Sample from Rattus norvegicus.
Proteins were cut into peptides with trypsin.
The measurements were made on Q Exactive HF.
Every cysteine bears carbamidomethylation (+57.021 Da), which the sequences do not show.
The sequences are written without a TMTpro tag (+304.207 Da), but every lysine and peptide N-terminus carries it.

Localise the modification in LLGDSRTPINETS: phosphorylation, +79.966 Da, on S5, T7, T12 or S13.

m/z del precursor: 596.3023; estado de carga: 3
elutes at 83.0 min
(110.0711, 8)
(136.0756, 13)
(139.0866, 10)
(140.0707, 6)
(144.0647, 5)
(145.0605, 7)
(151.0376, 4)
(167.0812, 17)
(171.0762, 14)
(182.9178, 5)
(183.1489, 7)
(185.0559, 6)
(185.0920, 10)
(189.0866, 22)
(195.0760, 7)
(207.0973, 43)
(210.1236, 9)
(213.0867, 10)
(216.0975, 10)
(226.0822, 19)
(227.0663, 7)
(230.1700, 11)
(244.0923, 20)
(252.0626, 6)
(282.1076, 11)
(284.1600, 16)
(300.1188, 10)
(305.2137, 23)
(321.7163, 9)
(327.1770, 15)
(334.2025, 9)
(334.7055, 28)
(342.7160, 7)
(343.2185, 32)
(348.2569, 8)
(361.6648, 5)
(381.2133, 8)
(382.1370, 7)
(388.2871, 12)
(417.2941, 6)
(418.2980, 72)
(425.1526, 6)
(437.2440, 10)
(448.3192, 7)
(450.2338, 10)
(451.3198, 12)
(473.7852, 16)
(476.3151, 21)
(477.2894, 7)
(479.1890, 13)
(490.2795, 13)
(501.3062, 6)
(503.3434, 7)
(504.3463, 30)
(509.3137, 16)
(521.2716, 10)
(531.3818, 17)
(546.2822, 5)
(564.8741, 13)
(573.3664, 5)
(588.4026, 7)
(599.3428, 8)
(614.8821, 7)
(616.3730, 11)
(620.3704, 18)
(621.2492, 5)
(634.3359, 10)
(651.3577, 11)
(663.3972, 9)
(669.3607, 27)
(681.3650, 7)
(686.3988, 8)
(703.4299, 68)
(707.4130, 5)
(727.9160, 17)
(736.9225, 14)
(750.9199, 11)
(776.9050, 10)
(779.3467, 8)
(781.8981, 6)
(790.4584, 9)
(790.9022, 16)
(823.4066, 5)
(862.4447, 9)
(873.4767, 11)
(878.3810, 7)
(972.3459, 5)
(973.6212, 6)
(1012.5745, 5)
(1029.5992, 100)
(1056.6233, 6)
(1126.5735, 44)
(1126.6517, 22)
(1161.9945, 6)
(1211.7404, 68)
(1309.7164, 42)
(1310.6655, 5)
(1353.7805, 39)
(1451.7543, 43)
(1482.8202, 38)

So it is T7: LLGDSRT[+79.9663]PINETS. Ion evidence (b6²⁺ at 473.7852 and b5 at 790.4584) fits T7, not S5. The ion evidence from y2 at 207.0973, b9²⁺ at 669.3607 and b10 at 1451.7543 matches a modified T7 and not a modification on T12. Checked against y2 at 207.0973, b9²⁺ at 669.3607 and b10 at 1451.7543: T7 fits, no fit for S13.

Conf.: 0.98
Fragment matches: b7-H3PO4 at 1029.5992 | b1 at 418.2980 | b4 at 703.4299 | y2 at 207.0973 | b10 at 1451.7543 | b10-H3PO4 at 1353.7805 | b11-H3PO4 at 1482.8202 | b9²⁺ at 669.3607 | tag ion at 305.2137 | b8-H3PO4 at 1126.6517 | y2-H2O at 189.0866 | b9-H3PO4²⁺ at 620.3704 | b2 at 531.3818 | b11²⁺ at 790.9022 | b6²⁺ at 473.7852 | y8-H3PO4²⁺ at 450.2338 | b5 at 790.4584 | b3 at 588.4026 | internal-SRT[+79.9663] at 425.1526 | b11-H2O²⁺ at 781.8981